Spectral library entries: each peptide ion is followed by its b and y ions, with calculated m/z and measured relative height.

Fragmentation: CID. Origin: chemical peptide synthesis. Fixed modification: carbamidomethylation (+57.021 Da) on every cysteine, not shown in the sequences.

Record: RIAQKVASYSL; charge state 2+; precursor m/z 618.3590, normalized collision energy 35
m/z 219.134 intensidad 130 <y2>
m/z 270.192 intensidad 101 <b2>
m/z 299.195 intensidad 29 <b5++>
m/z 341.230 intensidad 188 <b3>
m/z 348.729 intensidad 58 <b6++>
m/z 382.197 intensidad 319 <y3>
m/z 384.248 intensidad 58 <b7++>
m/z 427.764 intensidad 145 <b8++>
m/z 448.248 intensidad 29 <y8++>
m/z 469.288 intensidad 825 <b4>
m/z 509.296 intensidad 463 <b9++>
m/z 540.266 intensidad 391 <y5>
m/z 552.812 intensidad 478 <b10++>
m/z 597.383 intensidad 652 <b5>
m/z 639.335 intensidad 72 <y6>
m/z 696.452 intensidad 999 <b6>
m/z 767.489 intensidad 854 <b7>
m/z 854.521 intensidad 188 <b8>
m/z 895.488 intensidad 29 <y8>
m/z 966.525 intensidad 43 <y9>
m/z 1017.584 intensidad 174 <b9>
m/z 1079.609 intensidad 58 <y10>
m/z 1104.616 intensidad 14 <b10>

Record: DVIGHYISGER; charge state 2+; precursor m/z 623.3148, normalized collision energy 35
m/z 215.103 intensidad 110 <b2>
m/z 328.187 intensidad 30 <b3>
m/z 361.183 intensidad 80 <y3>
m/z 385.208 intensidad 30 <b4>
m/z 431.214 intensidad 490 <y7++>
m/z 443.227 intensidad 20 <b8++>
m/z 448.215 intensidad 340 <y4>
m/z 459.725 intensidad 529 <y8++>
m/z 516.267 intensidad 999 <y9++>
m/z 522.267 intensidad 220 <b5>
m/z 561.299 intensidad 480 <y5>
m/z 565.801 intensidad 290 <y10++>
m/z 685.330 intensidad 200 <b6>
m/z 724.362 intensidad 869 <y6>
m/z 798.414 intensidad 140 <b7>
m/z 861.421 intensidad 270 <y7>
m/z 885.446 intensidad 60 <b8>
m/z 918.443 intensidad 789 <y8>
m/z 1031.527 intensidad 140 <y9>
m/z 1071.510 intensidad 80 <b10>

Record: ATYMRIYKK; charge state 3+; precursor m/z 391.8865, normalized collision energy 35
m/z 147.113 intensidad 10 <y1>
m/z 173.092 intensidad 70 <b2>
m/z 368.694 intensidad 30 <b6++>
m/z 419.752 intensidad 50 <y6++>
m/z 501.284 intensidad 999 <y7++>
m/z 514.273 intensidad 20 <b8++>
m/z 551.355 intensidad 140 <y4>

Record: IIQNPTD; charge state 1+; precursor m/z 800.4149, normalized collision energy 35
m/z 227.175 intensidad 30 <b2>
m/z 332.145 intensidad 330 <y3>
m/z 355.234 intensidad 170 <b3>
m/z 446.188 intensidad 519 <y4>
m/z 469.277 intensidad 999 <b4>
m/z 566.330 intensidad 100 <b5>
m/z 574.247 intensidad 519 <y5>
m/z 667.377 intensidad 280 <b6>
m/z 687.331 intensidad 40 <y6>

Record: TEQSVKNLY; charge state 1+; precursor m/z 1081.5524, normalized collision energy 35
m/z 359.156 intensidad 40 <b3>
m/z 446.188 intensidad 30 <b4>
m/z 537.303 intensidad 310 <y4>
m/z 545.257 intensidad 140 <b5>
m/z 636.372 intensidad 120 <y5>
m/z 673.352 intensidad 50 <b6>
m/z 723.404 intensidad 70 <y6>
m/z 787.394 intensidad 310 <b7>
m/z 851.462 intensidad 70 <y7>
m/z 900.479 intensidad 999 <b8>

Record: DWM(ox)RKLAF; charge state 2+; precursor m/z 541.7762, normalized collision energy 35
m/z 166.086 intensidad 154 <y1>
m/z 237.123 intensidad 77 <y2>
m/z 302.114 intensidad 58 <b2>
m/z 350.207 intensidad 19 <y3>
m/z 367.176 intensidad 38 <b5++>
m/z 391.223 intensidad 115 <y6++>
m/z 423.718 intensidad 327 <b6++>
m/z 449.149 intensidad 115 <b3>
m/z 459.237 intensidad 730 <b7++>
m/z 478.302 intensidad 58 <y4>
m/z 484.263 intensidad 999 <y7++>
m/z 605.250 intensidad 19 <b4>
m/z 634.404 intensidad 38 <y5>
m/z 733.345 intensidad 115 <b5>
m/z 781.439 intensidad 58 <y6>
m/z 846.429 intensidad 77 <b6>
m/z 917.466 intensidad 154 <b7>

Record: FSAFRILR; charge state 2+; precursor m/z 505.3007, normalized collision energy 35
m/z 175.119 intensidad 539 <y1>
m/z 235.108 intensidad 130 <b2>
m/z 279.198 intensidad 40 <y4++>
m/z 288.203 intensidad 330 <y2>
m/z 306.145 intensidad 50 <b3>
m/z 352.732 intensidad 100 <y5++>
m/z 361.703 intensidad 20 <b6++>
m/z 388.250 intensidad 260 <y6++>
m/z 401.287 intensidad 320 <y3>
m/z 418.245 intensidad 40 <b7++>
m/z 431.767 intensidad 250 <y7++>
m/z 453.213 intensidad 20 <b4>
m/z 557.388 intensidad 40 <y4>
m/z 609.314 intensidad 240 <b5>
m/z 704.457 intensidad 50 <y5>
m/z 722.398 intensidad 270 <b6>
m/z 775.494 intensidad 50 <y6>
m/z 835.482 intensidad 999 <b7>
m/z 862.526 intensidad 30 <y7>

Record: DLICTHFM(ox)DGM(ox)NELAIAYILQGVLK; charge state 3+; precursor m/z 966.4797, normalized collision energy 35
m/z 342.202 intensidad 29 <b3>
m/z 359.265 intensidad 87 <y3>
m/z 370.673 intensidad 29 <b6++>
m/z 385.760 intensidad 43 <y7++>
m/z 416.287 intensidad 275 <y4>
m/z 444.208 intensidad 58 <b7++>
m/z 467.292 intensidad 29 <y8++>
m/z 502.233 intensidad 58 <b4>
m/z 517.725 intensidad 58 <b8++>
m/z 544.345 intensidad 376 <y5>
m/z 559.353 intensidad 58 <y10++>
m/z 575.239 intensidad 101 <b9++>
m/z 594.871 intensidad 58 <y11++>
m/z 603.281 intensidad 58 <b5>
m/z 651.413 intensidad 145 <y12++>
m/z 657.429 intensidad 507 <y6>
m/z 677.267 intensidad 87 <b11++>
m/z 715.935 intensidad 101 <y13++>
m/z 734.289 intensidad 145 <b12++>
m/z 740.340 intensidad 116 <b6>
m/z 770.513 intensidad 333 <y7>
m/z 772.956 intensidad 174 <y14++>
m/z 798.810 intensidad 348 <b13++>
m/z 846.474 intensidad 333 <y15++>
m/z 855.352 intensidad 420 <b14++>
m/z 874.984 intensidad 145 <y16++>
m/z 887.408 intensidad 232 <b7>
m/z 890.871 intensidad 478 <b15++>
m/z 932.498 intensidad 159 <y17++>
m/z 933.577 intensidad 840 <y8>
m/z 947.413 intensidad 753 <b16++>
m/z 982.931 intensidad 304 <b17++>
m/z 1004.614 intensidad 695 <y9>
m/z 1006.016 intensidad 348 <y18++>
m/z 1034.443 intensidad 275 <b8>
m/z 1064.463 intensidad 695 <b18++>
m/z 1079.550 intensidad 116 <y19++>
m/z 1117.698 intensidad 492 <y10>
m/z 1121.005 intensidad 999 <b19++>
m/z 1148.079 intensidad 145 <y20++>
m/z 1149.470 intensidad 275 <b9>
m/z 1177.547 intensidad 767 <b20++>
m/z 1188.735 intensidad 405 <y11>
m/z 1198.603 intensidad 101 <y21++>
m/z 1206.492 intensidad 130 <b10>
m/z 1241.576 intensidad 854 <b21++>
m/z 1270.087 intensidad 261 <b22++>
m/z 1278.618 intensidad 101 <y22++>
m/z 1301.819 intensidad 188 <y12>
m/z 1319.621 intensidad 622 <b23++>
m/z 1353.527 intensidad 116 <b11>
m/z 1376.163 intensidad 680 <b24++>
m/z 1391.703 intensidad 29 <y24++>
m/z 1430.862 intensidad 43 <y13>
m/z 1467.570 intensidad 87 <b12>
m/z 1544.905 intensidad 58 <y14>
m/z 1596.613 intensidad 29 <b13>
m/z 1780.734 intensidad 43 <b15>

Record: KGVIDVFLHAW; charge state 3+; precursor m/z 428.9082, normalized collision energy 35
m/z 205.097 intensidad 126 <y1>
m/z 257.155 intensidad 42 <b5++>
m/z 263.642 intensidad 42 <y4++>
m/z 276.134 intensidad 32 <y2>
m/z 285.192 intensidad 21 <b3>
m/z 306.689 intensidad 105 <b6++>
m/z 337.176 intensidad 999 <y5++>
m/z 380.224 intensidad 337 <b7++>
m/z 386.711 intensidad 242 <y6++>
m/z 398.276 intensidad 84 <b4>
m/z 413.193 intensidad 221 <y3>
m/z 436.766 intensidad 42 <b8++>
m/z 444.224 intensidad 21 <y7++>
m/z 500.766 intensidad 21 <y8++>
m/z 505.295 intensidad 116 <b9++>
m/z 513.303 intensidad 725 <b5>
m/z 526.277 intensidad 862 <y4>
m/z 540.814 intensidad 273 <b10++>
m/z 550.300 intensidad 21 <y9++>
m/z 578.811 intensidad 42 <y10++>
m/z 612.372 intensidad 988 <b6>
m/z 673.346 intensidad 620 <y5>
m/z 759.440 intensidad 63 <b7>
m/z 772.414 intensidad 32 <y6>

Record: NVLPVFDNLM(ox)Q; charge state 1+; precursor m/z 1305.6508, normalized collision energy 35
m/z 407.196 intensidad 30 <y3>
m/z 521.239 intensidad 60 <y4>
m/z 523.324 intensidad 30 <b5>
m/z 636.266 intensidad 140 <y5>
m/z 670.392 intensidad 340 <b6>
m/z 783.334 intensidad 220 <y6>
m/z 785.419 intensidad 140 <b7>
m/z 882.403 intensidad 519 <y7>
m/z 899.462 intensidad 330 <b8>
m/z 1012.546 intensidad 899 <b9>
m/z 1092.539 intensidad 400 <y9>
m/z 1159.582 intensidad 999 <b10>
m/z 1191.608 intensidad 20 <y10>

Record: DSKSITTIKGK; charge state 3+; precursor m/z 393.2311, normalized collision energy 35
m/z 203.066 intensidad 263 <b2>
m/z 204.134 intensidad 210 <y2>
m/z 223.160 intensidad 105 <y4++>
m/z 273.684 intensidad 368 <y5++>
m/z 316.666 intensidad 210 <b6++>
m/z 324.208 intensidad 473 <y6++>
m/z 331.161 intensidad 105 <b3>
m/z 332.229 intensidad 421 <y3>
m/z 367.190 intensidad 158 <b7++>
m/z 380.750 intensidad 105 <y7++>
m/z 418.193 intensidad 105 <b4>
m/z 424.266 intensidad 736 <y8++>
m/z 445.313 intensidad 684 <y4>
m/z 488.314 intensidad 736 <y9++>
m/z 516.290 intensidad 105 <b10++>
m/z 531.277 intensidad 368 <b5>
m/z 531.830 intensidad 316 <y10++>
m/z 546.361 intensidad 999 <y5>
m/z 632.325 intensidad 105 <b6>
m/z 647.409 intensidad 263 <y6>
m/z 733.373 intensidad 105 <b7>

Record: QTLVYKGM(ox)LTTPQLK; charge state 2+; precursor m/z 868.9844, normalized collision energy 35
m/z 343.198 intensidad 87 <b3>
m/z 442.266 intensidad 348 <b4>
m/z 485.308 intensidad 739 <y4>
m/z 566.823 intensidad 87 <y10++>
m/z 576.310 intensidad 43 <b10++>
m/z 586.356 intensidad 304 <y5>
m/z 605.329 intensidad 87 <b5>
m/z 626.834 intensidad 87 <b11++>
m/z 648.355 intensidad 304 <y11++>
m/z 687.404 intensidad 217 <y6>
m/z 697.889 intensidad 130 <y12++>
m/z 733.424 intensidad 130 <b6>
m/z 739.390 intensidad 130 <b13++>
m/z 754.431 intensidad 261 <y13++>
m/z 790.446 intensidad 87 <b7>
m/z 795.932 intensidad 304 <b14++>
m/z 800.488 intensidad 174 <y7>
m/z 804.955 intensidad 348 <y14++>
m/z 937.481 intensidad 87 <b8>
m/z 947.523 intensidad 130 <y8>
m/z 1004.544 intensidad 999 <y9>
m/z 1050.565 intensidad 130 <b9>
m/z 1132.639 intensidad 434 <y10>
m/z 1151.613 intensidad 87 <b10>
m/z 1252.661 intensidad 304 <b11>
m/z 1295.703 intensidad 869 <y11>
m/z 1394.771 intensidad 130 <y12>

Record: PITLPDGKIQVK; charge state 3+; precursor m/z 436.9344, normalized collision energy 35
m/z 147.113 intensidad 20 <y1>
m/z 187.624 intensidad 50 <y3++>
m/z 211.144 intensidad 110 <b2>
m/z 246.181 intensidad 10 <y2>
m/z 308.213 intensidad 10 <y5++>
m/z 312.192 intensidad 40 <b3>
m/z 336.724 intensidad 999 <y6++>
m/z 374.240 intensidad 20 <y3>
m/z 394.237 intensidad 20 <y7++>
m/z 411.740 intensidad 10 <b8++>
m/z 425.276 intensidad 130 <b4>
m/z 442.764 intensidad 200 <y8++>
m/z 487.324 intensidad 140 <y4>
m/z 499.306 intensidad 60 <y9++>
m/z 522.329 intensidad 310 <b5>
m/z 532.311 intensidad 20 <b10++>
m/z 549.830 intensidad 719 <y10++>
m/z 581.845 intensidad 20 <b11++>
m/z 606.372 intensidad 200 <y11++>
m/z 615.419 intensidad 10 <y5>
m/z 637.356 intensidad 320 <b6>
m/z 672.440 intensidad 20 <y6>
m/z 787.467 intensidad 10 <y7>
m/z 884.520 intensidad 80 <y8>